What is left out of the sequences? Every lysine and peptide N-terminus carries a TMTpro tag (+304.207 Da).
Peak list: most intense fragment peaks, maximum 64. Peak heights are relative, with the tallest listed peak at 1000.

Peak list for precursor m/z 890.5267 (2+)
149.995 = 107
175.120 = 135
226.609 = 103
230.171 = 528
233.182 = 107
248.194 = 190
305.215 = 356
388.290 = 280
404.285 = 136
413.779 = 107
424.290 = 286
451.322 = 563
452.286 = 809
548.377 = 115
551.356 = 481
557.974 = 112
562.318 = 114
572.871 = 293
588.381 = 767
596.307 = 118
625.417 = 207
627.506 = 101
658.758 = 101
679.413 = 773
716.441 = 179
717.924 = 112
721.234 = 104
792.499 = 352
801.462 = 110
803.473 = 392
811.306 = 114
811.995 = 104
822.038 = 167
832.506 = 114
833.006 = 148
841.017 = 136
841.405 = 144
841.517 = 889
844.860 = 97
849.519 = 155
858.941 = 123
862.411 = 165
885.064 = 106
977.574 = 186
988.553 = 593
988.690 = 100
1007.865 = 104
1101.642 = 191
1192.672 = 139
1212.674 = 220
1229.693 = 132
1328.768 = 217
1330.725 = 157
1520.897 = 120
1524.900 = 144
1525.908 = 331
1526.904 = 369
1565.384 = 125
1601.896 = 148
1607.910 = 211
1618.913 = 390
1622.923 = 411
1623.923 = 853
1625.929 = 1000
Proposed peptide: FVQLGQSQHK
ID confidence: almost certain, 99%
Theoretical neutral mass: 1779.0288 Da | Precursor error: +5.6 ppm | Cleavages seen: 9 of 9 | From protein: Polyphosphoinositide phosphatase (Fig4, Q91WF7) | Observed mass: 1779.039 Da
Ions assigned: 305.22 intact tag | 424.29 a1 | 451.32 y1 | 452.29 b1 | 551.36 b2 | 588.38 y2 | 679.41 b3 | 716.44 y3 | 792.50 b4 | 803.47 y4 | 849.52 b5 | 977.57 b6 | 988.55 y6 | 1101.64 y7 | 1192.67 b8 | 1212.67 y8-NH3 | 1229.69 y8 | 1328.77 y9

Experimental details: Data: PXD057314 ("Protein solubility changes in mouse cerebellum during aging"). Sample from Mus musculus. The sample: run type: fraction series; material: cerebellum; fraction: 30. Protease: trypsin. Fragmentation was carried out by HCD, with Orbitrap Exploris 480 as the instrument.